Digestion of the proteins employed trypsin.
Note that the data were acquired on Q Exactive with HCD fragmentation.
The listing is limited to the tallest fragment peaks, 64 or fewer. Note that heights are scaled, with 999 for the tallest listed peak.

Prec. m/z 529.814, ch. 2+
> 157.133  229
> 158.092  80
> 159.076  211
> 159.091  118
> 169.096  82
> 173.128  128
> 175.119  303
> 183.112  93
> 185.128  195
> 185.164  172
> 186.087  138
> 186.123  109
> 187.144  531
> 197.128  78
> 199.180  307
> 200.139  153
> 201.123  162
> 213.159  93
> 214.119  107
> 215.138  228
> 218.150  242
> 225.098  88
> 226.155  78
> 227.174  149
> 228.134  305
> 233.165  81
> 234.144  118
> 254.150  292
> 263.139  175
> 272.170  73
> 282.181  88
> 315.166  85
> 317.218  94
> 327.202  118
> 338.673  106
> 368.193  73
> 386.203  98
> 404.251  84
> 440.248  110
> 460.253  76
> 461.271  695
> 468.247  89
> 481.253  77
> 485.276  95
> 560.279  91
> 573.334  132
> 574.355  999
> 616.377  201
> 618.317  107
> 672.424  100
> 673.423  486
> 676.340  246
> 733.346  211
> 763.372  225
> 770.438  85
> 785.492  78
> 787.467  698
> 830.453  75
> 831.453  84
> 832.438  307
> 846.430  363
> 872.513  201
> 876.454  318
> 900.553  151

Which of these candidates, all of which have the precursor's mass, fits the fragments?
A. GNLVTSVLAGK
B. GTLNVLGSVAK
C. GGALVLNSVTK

GTLNVLGSVAK (B). The b and y ions that match come to 2 for A, 11 for B and 1 for C.

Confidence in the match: very strong
Explained peaks: 159.076: b2; 200.139: y2-H2O; 201.123: y2-NH3; 218.150: y2; 254.150: b3-H2O; 315.166: int GSVA; 317.218: y3; 327.202: int LNV; 368.193: b4-H2O; 386.203: b4; 404.251: y4; 461.271: y5; 468.247: b5-NH3; 485.276: b5; 574.355: y6; 673.423: y7; 770.438: y8-NH3; 787.467: y8; 900.553: y9